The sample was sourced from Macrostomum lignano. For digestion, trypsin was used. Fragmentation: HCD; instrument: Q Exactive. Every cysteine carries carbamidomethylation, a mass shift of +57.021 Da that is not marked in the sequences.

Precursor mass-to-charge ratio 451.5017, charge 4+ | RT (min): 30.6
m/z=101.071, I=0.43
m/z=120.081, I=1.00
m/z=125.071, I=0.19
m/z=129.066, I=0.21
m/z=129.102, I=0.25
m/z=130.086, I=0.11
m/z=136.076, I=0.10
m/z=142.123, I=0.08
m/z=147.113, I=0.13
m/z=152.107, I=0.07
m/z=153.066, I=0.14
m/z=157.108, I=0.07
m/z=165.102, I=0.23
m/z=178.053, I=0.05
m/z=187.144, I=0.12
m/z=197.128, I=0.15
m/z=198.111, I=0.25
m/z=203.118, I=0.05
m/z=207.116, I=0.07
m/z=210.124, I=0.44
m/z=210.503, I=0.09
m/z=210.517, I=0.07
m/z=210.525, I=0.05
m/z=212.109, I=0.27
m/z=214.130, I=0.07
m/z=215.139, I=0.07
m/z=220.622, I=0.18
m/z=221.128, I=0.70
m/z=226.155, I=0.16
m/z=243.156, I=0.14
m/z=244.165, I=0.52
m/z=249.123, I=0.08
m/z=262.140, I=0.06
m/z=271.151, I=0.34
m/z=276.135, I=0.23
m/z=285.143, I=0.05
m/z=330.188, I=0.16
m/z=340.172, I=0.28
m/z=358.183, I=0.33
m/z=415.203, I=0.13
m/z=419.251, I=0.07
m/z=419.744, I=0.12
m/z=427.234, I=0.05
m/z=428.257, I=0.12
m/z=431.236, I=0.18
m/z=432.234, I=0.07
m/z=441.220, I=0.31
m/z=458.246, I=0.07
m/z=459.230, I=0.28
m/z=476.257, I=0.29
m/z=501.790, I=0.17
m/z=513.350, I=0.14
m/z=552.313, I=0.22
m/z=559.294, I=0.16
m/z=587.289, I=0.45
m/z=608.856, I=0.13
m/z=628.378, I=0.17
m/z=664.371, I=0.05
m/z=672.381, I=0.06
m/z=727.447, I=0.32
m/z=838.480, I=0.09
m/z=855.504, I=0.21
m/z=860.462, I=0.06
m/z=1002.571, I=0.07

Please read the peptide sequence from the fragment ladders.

A neutral mass of 1801.978 Da follows from the precursor at m/z 451.5017 with charge 4+.

y series (read from the C-terminus; start 19.018, water plus a proton):
y1 147.113: +128.095 = K
y2 244.165: +97.052 = P
y4 513.350: +269.185 = a gap that could be L/I + R
y5 628.378: +115.028 = D
y6 727.447: +99.069 = V
y7 855.504: +128.057 = Q
y8 1002.571: +147.067 = F
Final y -> MH+: 800.41 = unidentified residues

Beginning at a proton (1.007), read the b ions from the N-terminus:
b2 214.130: +213.123 = a gap that could be G + R, or N + V
b3 271.151: +57.021 = G
b4 358.183: +87.032 = S
b5 459.230: +101.047 = T
b6 587.289: +128.059 = Q

Across the two ladders, b 587.289 to the complement of y 1002.571: 214.13 = a gap that could be L/I + T

Result: {213.123}GSTQ{214.13}FQVD{269.185}PK, incomplete where a mass is shown.

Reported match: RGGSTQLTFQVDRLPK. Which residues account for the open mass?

213.123 Da is RG, whose residues add up to 213.123.
214.13 Da is LT, whose residues add up to 214.132.
269.185 Da is RL, whose residues add up to 269.185.
Total: 1801.980 Da calculated, 1801.978 Da from the precursor.

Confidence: confident
Labelled peaks: Imm-F 120.081; TF-CO internal 221.128; y2 244.165; b6 587.289; Imm-Q 101.071; b3 271.151; b4 358.183; y6 727.447; b5-H2O 441.220; b4-H2O 340.172; b5 459.230; y1-H2O 129.102; FQ internal 276.135; y9(2+) 552.313; y7 855.504; a5 431.236; y8(2+) 501.790; y5 628.378; y2-H2O 226.155; a4 330.188; a6 559.294; LT-H2O internal 197.128; y4 513.350; y6(3+) 243.156; y10(2+) 608.856; y1 147.113; y7(2+) 428.257; LT-CO internal 187.144; y7-NH3(2+) 419.744; y1-NH3 130.086; y7-NH3 838.480; TF internal 249.123; y8 1002.571; y7-H2O(2+) 419.251; LT internal 215.139; b2 214.130; y11-NH3(2+) 664.371; b6-H2O(2+) 285.143